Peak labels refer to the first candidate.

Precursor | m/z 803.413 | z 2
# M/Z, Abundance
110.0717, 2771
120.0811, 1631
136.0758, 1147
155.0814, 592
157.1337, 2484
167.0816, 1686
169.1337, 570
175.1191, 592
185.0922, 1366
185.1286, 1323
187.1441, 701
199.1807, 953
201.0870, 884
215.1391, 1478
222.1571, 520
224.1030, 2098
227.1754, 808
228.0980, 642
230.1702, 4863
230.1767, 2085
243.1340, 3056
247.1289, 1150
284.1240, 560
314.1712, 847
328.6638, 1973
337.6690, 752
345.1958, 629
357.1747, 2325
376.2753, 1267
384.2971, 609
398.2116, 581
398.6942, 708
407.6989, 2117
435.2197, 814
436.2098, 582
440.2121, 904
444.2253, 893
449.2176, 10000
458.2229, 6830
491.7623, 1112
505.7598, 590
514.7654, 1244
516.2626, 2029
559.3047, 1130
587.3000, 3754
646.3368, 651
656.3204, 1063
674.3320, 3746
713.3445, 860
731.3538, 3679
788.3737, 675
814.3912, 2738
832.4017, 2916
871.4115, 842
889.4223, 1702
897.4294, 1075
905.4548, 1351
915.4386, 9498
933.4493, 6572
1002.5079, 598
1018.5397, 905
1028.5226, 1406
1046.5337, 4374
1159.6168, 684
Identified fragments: 230.1702 intact tag; 247.1289 y2+; 314.1712 internal LEA; 345.1958 b1+; 516.2626 b3+; 559.3047 a4+; 587.3000 b4+; 646.3368 a5+; 656.3204 b5-H2O+; 674.3320 b5+; 713.3445 b6-H2O+; 731.3538 b6+; 814.3912 b7-H2O+; 832.4017 b7+; 905.4548 a8+; 915.4386 b8-H2O+; 933.4493 b8+; 1018.5397 a9+; 1028.5226 b9-H2O+; 1046.5337 b9+; 1159.6168 b10+
Leading candidate: (+229.16)-DGNASGTTLLEALD
How sure: 99%
Other candidates: none
Modified residues: a TMT 6/10/11-plex tag on the N-terminus; Elemental formula: C64[13C]4H113N16[15N]O27; Calculated monoisotopic mass: 1604.8096 Da; Cleavages seen: 10 of 13; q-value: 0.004; Specificity: one end was not made by the enzyme

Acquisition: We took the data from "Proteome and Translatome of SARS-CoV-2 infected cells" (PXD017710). The specimen is from Homo sapiens. Experimental condition: run type: fraction series; material: cells; fraction: 7. Protein digestion was performed with trypsin. The spectra come from Q Exactive HF, and fragmentation was by HCD.